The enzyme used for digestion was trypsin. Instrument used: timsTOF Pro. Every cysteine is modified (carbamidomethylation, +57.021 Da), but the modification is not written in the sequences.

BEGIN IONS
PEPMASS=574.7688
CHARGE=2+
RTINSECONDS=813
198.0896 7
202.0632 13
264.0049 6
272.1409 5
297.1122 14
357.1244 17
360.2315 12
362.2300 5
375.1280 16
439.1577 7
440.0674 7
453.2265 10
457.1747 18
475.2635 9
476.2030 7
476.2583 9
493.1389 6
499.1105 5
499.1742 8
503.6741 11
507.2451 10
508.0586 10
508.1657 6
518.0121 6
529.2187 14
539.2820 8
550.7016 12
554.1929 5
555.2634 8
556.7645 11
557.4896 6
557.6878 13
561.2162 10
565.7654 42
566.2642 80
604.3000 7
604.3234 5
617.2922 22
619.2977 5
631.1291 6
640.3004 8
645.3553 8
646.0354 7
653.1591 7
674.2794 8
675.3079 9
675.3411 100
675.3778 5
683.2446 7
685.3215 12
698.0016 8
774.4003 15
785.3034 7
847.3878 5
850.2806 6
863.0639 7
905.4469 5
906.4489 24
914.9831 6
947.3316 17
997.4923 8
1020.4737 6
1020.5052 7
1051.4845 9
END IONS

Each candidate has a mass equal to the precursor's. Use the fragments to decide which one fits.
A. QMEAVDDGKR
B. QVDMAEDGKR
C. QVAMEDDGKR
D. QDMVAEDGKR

Chosen: D (QDMVAEDGKR). Matching the b and y ions to the spectrum gives 4 for A, 6 for B, 4 for C and 10 for D.

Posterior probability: 99%
Peak annotations:
b3-18: 357.1244
y3: 360.2315
b3: 375.1280
y8^2: 453.2265
b4-17: 457.1747
y4: 475.2635
parent-18^2: 565.7654
parent-17^2: 566.2642
y5: 604.3000
b6: 674.2794
y6: 675.3411
y7: 774.4003
y8: 905.4469
y9: 1020.4737